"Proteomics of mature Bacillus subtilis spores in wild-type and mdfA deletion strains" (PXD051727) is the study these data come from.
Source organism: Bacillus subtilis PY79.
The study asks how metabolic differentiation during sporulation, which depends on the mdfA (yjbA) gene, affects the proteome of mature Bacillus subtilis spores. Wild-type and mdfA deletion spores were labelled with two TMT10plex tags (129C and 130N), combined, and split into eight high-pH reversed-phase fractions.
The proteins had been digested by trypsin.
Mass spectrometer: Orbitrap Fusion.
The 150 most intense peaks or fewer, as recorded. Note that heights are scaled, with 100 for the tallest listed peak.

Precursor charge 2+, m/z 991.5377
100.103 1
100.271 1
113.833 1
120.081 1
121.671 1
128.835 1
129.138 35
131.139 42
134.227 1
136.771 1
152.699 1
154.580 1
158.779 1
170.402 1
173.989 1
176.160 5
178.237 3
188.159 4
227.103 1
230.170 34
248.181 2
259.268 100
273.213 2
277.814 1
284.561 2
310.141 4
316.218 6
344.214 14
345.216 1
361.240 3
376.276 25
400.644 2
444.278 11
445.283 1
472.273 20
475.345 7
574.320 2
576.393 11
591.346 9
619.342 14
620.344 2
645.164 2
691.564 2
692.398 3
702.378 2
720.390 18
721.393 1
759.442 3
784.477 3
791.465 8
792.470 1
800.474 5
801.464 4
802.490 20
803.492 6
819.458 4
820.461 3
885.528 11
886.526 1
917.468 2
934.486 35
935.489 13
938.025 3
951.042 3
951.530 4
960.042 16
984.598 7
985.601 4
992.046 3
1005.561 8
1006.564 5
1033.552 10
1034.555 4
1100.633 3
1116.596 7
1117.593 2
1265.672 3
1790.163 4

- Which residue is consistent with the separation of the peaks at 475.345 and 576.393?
  The two peaks differ by 101.048; this matches threonine (T), residue mass 101.048.

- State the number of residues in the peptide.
  The peptide is 13 residues long.

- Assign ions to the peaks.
  m/z 376.276: y1
m/z 475.345: y2
m/z 576.393: y3
m/z 802.490: y5
m/z 344.214: b1
m/z 472.273: b2
m/z 619.342: b3
m/z 720.390: b4
m/z 819.458: b5
m/z 934.486: b6
m/z 1033.552: b7
m/z 784.477: y5-18
m/z 885.528: y6-64
m/z 984.598: y7-64
m/z 702.378: b4-18
m/z 1116.596: b8-64
m/z 316.218: a1
m/z 444.278: a2
m/z 591.346: a3
m/z 692.398: a4
m/z 791.465: a5
m/z 1005.561: a7
m/z 227.103: int(PE)
m/z 120.081: F immonium
m/z 230.170: intact tag
m/z 129.138: reporter ion
m/z 131.139: reporter ion
m/z 345.216: b1 iso1
m/z 445.283: a2 iso1
m/z 620.344: b3 iso1
m/z 721.393: b4 iso1
m/z 792.470: a5 iso1
m/z 803.492: y5 iso1
m/z 820.461: b5 iso1
m/z 886.526: y6-64 iso1
m/z 935.489: b6 iso1
m/z 985.601: y7-64 iso1
m/z 1006.564: a7 iso1
m/z 1034.555: b7 iso1
m/z 1117.593: b8-64 iso1

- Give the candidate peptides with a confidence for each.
  (tmt)-NQFTVDVM(ox)PETVK(tmt) (prob. 99%)

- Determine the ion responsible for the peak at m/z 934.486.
  That peak, m/z 934.486, is b6: the first 6 residues (NQFTVD), charge 1+.

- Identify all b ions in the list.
  b1, b2, b3, b4, b5, b6 and b7.

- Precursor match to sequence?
  The calculated m/z comes out at 991.5371, for an error of +0.6 ppm.